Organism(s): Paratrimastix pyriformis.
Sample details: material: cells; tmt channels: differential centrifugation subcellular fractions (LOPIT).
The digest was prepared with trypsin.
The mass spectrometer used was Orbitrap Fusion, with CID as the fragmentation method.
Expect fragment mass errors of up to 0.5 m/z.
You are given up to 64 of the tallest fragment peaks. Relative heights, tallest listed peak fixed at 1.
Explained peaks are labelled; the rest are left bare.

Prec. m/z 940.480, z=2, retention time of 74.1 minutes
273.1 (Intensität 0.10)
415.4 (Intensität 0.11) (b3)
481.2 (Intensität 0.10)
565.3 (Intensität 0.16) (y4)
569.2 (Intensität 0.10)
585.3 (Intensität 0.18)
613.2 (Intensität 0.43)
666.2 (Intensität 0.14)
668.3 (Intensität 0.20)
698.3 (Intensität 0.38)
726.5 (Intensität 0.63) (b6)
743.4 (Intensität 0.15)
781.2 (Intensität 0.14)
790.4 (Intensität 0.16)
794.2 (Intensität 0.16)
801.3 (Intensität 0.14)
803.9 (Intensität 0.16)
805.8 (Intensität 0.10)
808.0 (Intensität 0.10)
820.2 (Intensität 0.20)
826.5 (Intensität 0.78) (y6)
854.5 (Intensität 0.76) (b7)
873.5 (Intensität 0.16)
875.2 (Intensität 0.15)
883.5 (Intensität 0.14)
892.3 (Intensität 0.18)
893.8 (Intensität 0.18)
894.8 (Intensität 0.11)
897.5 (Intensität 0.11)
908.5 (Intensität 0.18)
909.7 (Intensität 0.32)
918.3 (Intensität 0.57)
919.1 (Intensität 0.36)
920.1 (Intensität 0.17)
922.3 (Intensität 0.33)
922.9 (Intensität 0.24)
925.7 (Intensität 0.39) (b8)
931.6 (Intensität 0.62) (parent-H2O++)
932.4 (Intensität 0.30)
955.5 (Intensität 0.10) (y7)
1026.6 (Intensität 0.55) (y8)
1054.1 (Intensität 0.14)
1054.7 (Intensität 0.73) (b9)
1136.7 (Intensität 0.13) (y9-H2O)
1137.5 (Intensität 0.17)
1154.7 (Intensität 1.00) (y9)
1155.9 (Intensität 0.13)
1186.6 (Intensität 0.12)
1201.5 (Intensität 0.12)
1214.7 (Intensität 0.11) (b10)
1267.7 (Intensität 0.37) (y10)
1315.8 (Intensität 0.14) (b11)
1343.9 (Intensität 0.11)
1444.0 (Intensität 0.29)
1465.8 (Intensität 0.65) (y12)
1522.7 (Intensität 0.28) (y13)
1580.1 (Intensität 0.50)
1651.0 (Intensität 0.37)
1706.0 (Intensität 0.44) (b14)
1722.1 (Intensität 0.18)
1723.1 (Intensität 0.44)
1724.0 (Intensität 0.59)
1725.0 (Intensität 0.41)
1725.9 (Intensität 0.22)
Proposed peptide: [TMT6plex]-AGGPTIQAEC[Carbamidomethyl]TQYVR
Est. probability: 99%
Mods: a TMT 6/10/11-plex tag on the N-terminus and carbamidomethylation on C10
Elemental formula: C77[13C]4H131N22[15N]O26S
Calculated mass: 1878.9461 Da
Intensity explained: 44%
Bonds covered: 10 of 14
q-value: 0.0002
Protein match: Appr-1-p processing protein (PAPYR_2393, A0ABQ8UTD7)
Protein positions: 295-309
Species: Paratrimastix pyriformis
Measured neutral mass: 1878.945 Da
Residues whose order the peaks leave open: A1-G2, P4-T5, Q12-V14